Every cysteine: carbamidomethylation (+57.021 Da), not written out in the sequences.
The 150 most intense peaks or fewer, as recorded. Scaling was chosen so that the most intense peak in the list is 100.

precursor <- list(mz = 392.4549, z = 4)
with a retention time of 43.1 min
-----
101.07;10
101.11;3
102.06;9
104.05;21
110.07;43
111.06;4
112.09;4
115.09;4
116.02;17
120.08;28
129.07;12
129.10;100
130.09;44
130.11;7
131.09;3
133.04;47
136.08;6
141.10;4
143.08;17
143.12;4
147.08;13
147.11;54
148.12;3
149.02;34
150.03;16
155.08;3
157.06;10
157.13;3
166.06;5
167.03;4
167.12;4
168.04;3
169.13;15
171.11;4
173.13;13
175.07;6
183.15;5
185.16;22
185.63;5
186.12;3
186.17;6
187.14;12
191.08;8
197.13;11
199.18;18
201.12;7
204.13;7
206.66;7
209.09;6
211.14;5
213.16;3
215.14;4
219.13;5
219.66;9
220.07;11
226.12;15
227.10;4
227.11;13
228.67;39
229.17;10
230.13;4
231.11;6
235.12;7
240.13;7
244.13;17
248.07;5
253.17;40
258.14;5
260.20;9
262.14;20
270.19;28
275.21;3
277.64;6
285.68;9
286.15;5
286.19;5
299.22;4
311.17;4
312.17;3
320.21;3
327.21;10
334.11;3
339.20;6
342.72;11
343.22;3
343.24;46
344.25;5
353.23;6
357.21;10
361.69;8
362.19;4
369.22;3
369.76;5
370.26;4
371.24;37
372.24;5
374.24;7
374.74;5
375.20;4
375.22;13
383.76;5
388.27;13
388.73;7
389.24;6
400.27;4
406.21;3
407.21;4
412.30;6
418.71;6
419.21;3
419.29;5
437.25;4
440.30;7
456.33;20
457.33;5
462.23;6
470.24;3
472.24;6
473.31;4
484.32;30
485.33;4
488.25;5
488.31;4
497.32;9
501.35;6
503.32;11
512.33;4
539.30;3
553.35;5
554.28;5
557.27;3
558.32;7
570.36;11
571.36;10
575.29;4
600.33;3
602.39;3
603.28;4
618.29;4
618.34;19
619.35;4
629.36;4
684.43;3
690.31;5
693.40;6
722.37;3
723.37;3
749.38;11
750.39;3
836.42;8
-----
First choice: LRTICSSMDKLDK [0.99]
Modifications: only the fixed ones; Molecular formula: C64H115N19O22S2; Theoretical neutral mass: 1565.7905 Da; Precursor mass error: -0.0 ppm; Explained intensity: 44%; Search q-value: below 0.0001; Source protein: Histidine--tRNA ligase, mitochondrial (Hars2, Q99KK9); Location: 231-243
Identified fragments: 101.11 (imm(K)), 104.05 (imm(M)), 112.09 (imm(R-NH3)), 129.10 (y1-H2O), 130.09 (y1-NH3), 130.11 (y1-H2O isotope), 131.09 (y1-NH3 isotope), 133.04 (imm(C(cam))), 147.11 (y1), 148.12 (y1 isotope), 186.12 (b3++), 244.13 (y2-H2O), 253.17 (b2-NH3), 262.14 (y2), 270.19 (b2), 334.11 (internal SMD), 343.24 (a3), 344.25 (a3 isotope), 353.23 (b3-H2O), 357.21 (y3-H2O), 371.24 (b3), 372.24 (b3 isotope), 375.20 (y6++), 375.22 (y3), 418.71 (y7++), 419.21 (y7++ isotope), 456.33 (a4), 457.33 (a4 isotope), 462.23 (y8++), 472.24 (internal DKLD), 484.32 (b4), 485.33 (b4 isotope), 488.25 (internal MDKL), 503.32 (y4), 600.33 (y5-H2O), 618.34 (y5), 619.35 (y5 isotope), 749.38 (y6), 750.39 (y6 isotope), 836.42 (y7)

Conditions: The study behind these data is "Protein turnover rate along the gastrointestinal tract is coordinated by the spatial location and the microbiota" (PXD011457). Source species: Mus musculus. The sample: fraction: SAX fraction pH 11. Proteins were proteolysed with trypsin. Fragmentation = HCD.